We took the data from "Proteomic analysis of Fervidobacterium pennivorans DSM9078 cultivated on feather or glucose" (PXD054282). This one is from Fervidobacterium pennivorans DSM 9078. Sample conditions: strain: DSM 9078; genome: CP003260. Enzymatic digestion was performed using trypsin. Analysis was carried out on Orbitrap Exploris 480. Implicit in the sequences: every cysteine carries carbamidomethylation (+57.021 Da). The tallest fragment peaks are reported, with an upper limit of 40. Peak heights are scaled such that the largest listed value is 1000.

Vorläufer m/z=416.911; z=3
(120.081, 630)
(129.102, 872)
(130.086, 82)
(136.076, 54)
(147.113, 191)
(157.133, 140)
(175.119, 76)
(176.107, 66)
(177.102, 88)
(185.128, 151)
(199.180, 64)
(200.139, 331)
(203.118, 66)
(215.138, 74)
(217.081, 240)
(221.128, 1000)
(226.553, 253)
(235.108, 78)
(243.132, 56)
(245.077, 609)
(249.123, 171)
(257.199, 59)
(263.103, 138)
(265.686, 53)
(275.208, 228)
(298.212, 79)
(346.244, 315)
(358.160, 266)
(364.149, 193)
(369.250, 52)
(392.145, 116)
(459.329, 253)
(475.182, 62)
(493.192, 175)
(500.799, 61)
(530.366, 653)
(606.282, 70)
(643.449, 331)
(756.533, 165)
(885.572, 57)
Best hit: TFDELIALAKK
Conf.: 99%
Chemical formula: C58H97N13O17
Intensity explained: 92%
Bond coverage: 9 of 10
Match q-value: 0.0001
Protein match: Maltose-binding periplasmic protein (Ferpe_0984, H9UC51)
Residues: 144-154
Organism: Fervidobacterium pennivorans
Order not fixed by the main ion series: T1-F2
Peaks accounted for:
(120.081, 630) [immonium F]
(129.102, 872) [y1-H2O+]
(130.086, 82) [y1-NH3+]
(136.076, 54) [?]
(147.113, 191) [y1+]
(157.133, 140) [int IA-CO]
(175.119, 76) [?]
(176.107, 66) [?]
(177.102, 88) [?]
(185.128, 151) [int IA]
(199.180, 64) [?]
(200.139, 331) [int AK]
(203.118, 66) [?]
(215.138, 74) [int EL-CO]
(217.081, 240) [int DE-CO]
(221.128, 1000) [a2+]
(226.553, 253) [?]
(235.108, 78) [int FD-CO]
(243.132, 56) [int EL]
(245.077, 609) [int DE]
(249.123, 171) [b2+]
(257.199, 59) [y2-H2O+]
(263.103, 138) [int FD]
(265.686, 53) [y5++]
(275.208, 228) [y2+]
(298.212, 79) [int LIA]
(346.244, 315) [y3+]
(358.160, 266) [int DEL]
(364.149, 193) [b3+]
(369.250, 52) [int IALA]
(392.145, 116) [int FDE]
(459.329, 253) [y4+]
(475.182, 62) [b4-H2O+]
(493.192, 175) [b4+]
(500.799, 61) [?]
(530.366, 653) [y5+]
(606.282, 70) [b5+]
(643.449, 331) [y6+]
(756.533, 165) [y7+]
(885.572, 57) [y8+]